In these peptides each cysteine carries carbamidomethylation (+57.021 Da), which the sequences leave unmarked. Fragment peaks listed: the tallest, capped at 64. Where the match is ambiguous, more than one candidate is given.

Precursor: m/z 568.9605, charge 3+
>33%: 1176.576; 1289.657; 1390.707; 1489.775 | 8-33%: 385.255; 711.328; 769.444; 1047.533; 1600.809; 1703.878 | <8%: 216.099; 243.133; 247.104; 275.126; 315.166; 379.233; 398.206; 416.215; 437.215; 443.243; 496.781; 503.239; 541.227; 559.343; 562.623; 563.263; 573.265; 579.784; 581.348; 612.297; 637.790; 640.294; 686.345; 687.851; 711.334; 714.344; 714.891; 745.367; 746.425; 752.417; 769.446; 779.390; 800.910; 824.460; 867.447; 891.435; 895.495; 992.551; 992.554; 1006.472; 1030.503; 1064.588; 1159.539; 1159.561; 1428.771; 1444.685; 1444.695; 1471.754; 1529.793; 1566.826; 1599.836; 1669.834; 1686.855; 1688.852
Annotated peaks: 385.255 is y(3) +PLR; 769.444 is y(7); 1047.533 is y(9) +YD; 1176.576 is y(10) +E; 1289.657 is y(11) +L; 1390.707 is y(12) +T; 1489.775 is y(13) +V; 216.099 is b(2) +SQ; 315.166 is b(3) +V; 416.215 is b(4) +T; 581.348 is y(5)-17; 752.417 is y(7)-17; 867.447 is y(8)-17; 1030.503 is y(9)-17; 1159.539 is y(10)-17; 579.784 is y(10)-18^2; 1471.754 is y(13)-18; 1599.836 is y(14)-18; 1600.809 is y(14)-17; 800.910 is y(14)-17^2; 398.206 is b(4)-18; 243.133 is internal LE
Best hit: SQVTLEYDGNGRPLR
Assignment confidence: 99%
Alternative assignments: none close
Modified residues: none; Backbone bonds with an ion: 7 of 14; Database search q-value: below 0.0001; Protein match: Methionine adenosyltransferase (metK, A0A0H3C5U2); Location: 182-196
Likely interfering peptide: HHHEVAPAQHELGLK/3 at m/z 568.29, with 275.126 is b(2); 541.227 is b(4); 559.343 is y(5); 640.294 is b(5); 711.334 is b(6); 824.460 is y(7); 895.495 is y(8); 992.551 is y(9)

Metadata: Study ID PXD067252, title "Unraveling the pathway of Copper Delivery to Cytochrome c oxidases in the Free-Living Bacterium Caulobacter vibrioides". The sample analysed here came from Caulobacter vibrioides NA1000. Experimental condition: strain: NA1000; material: whole cells. Digestion was done with trypsin. Measurements were performed with timsTOF Pro as the instrument.